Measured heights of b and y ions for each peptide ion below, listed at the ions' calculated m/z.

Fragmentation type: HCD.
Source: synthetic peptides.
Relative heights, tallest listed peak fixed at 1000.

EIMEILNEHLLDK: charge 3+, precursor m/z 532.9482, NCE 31
[147.113,745] [y1]
[243.134,667] [b2]
[262.140,917] [y2]
[313.187,120] [y5++]
[374.174,599] [b3]
[375.224,440] [y3]
[434.730,219] [y7++]
[488.308,277] [y4]
[491.272,1000] [y8++]
[547.814,314] [y9++]
[612.335,316] [y10++]
[625.367,473] [y5]
[677.855,246] [y11++]
[754.409,256] [y6]
[868.452,706] [y7]
[981.536,691] [y8]
[1094.620,208] [y9]
[1223.663,49] [y10]

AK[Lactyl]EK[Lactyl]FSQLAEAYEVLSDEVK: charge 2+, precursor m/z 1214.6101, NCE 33
[147.113,150] [y1]
[246.181,235] [y2]
[272.160,1000] [b2]
[401.203,925] [b3]
[577.283,410] [y5]
[601.319,380] [b4]
[690.367,525] [y6]
[789.435,229] [y7]
[918.478,291] [y8]
[1152.578,211] [y10]
[1281.621,245] [y11]
[1352.658,516] [y12]
[1465.742,211] [y13]
[1680.833,326] [y15]

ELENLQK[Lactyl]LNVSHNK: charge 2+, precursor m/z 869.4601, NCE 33
[147.113,120] [y1]
[243.134,340] [b2]
[261.156,369] [y2]
[372.177,115] [b3]
[398.215,326] [y3]
[485.247,742] [y4]
[486.219,172] [b4]
[570.312,68] [y9++]
[584.315,259] [y5]
[599.304,203] [b5]
[626.854,65] [y10++]
[683.875,74] [y11++]
[698.358,682] [y6]
[727.362,68] [b6]
[739.386,60] [b12++]
[811.442,724] [y7]
[1011.558,1000] [y8]
[1139.617,565] [y9]
[1252.701,304] [y10]
[1253.674,121] [b10]
[1366.744,234] [y11]
[1495.786,158] [y12]

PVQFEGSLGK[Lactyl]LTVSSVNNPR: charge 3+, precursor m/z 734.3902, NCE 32
[175.119,1000] [y1]
[197.128,620] [b2]
[272.172,318] [y2]
[325.187,338] [b3]
[387.199,135] [y7++]
[472.255,39] [b4]
[500.258,505] [y4]
[558.290,287] [b10++]
[599.326,132] [y5]
[601.298,141] [b5]
[658.320,229] [b6]
[686.358,391] [y6]
[745.352,152] [b7]
[758.406,222] [b14++]
[772.426,132] [y14++]
[773.390,669] [y7]
[800.936,44] [y15++]
[858.436,300] [b8]
[872.458,375] [y8]
[908.478,14] [b17++]
[915.457,129] [b9]
[965.499,13] [b18++]
[973.506,292] [y9]
[1086.590,83] [y10]
[1228.657,12] [b11]
[1286.706,25] [y11]

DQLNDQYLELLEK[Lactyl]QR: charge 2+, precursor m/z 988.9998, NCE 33
[175.119,321] [y1]
[244.093,1000] [b2]
[303.178,155] [y2]
[357.177,164] [b3]
[471.220,101] [b4]
[503.294,360] [y3]
[586.247,71] [b5]
[632.336,430] [y4]
[745.420,525] [y5]
[858.504,557] [y6]
[987.547,695] [y7]
[1100.631,698] [y8]
[1263.694,495] [y9]
[1391.753,189] [y10]
[1506.780,197] [y11]
[1620.823,268] [y12]
[1733.907,65] [y13]

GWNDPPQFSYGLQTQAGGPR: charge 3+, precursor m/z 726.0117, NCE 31
[175.119,161] [y1]
[193.611,14] [y4++]
[244.108,667] [b2]
[272.172,81] [y2]
[293.159,16] [y6++]
[329.193,93] [y3]
[343.683,16] [y7++]
[358.151,127] [b3]
[386.215,497] [y4]
[407.712,25] [y8++]
[457.252,540] [y5]
[473.178,218] [b4]
[492.765,4] [y10++]
[570.231,38] [b5]
[574.296,20] [y11++]
[585.310,393] [y6]
[667.283,23] [b6]
[686.358,1000] [y7]
[691.347,22] [y13++]
[795.342,193] [b7]
[803.902,85] [y15++]
[814.417,568] [y8]
[852.429,484] [y16++]
[927.501,118] [y9]
[942.410,132] [b8]
[984.522,291] [y10]
[1029.443,117] [b9]
[1147.585,181] [y11]
[1234.617,42] [y12]
[1249.527,84] [b11]
[1362.611,35] [b12]
[1381.686,29] [y13]
[1509.745,8] [y14]
[1606.797,16] [y15]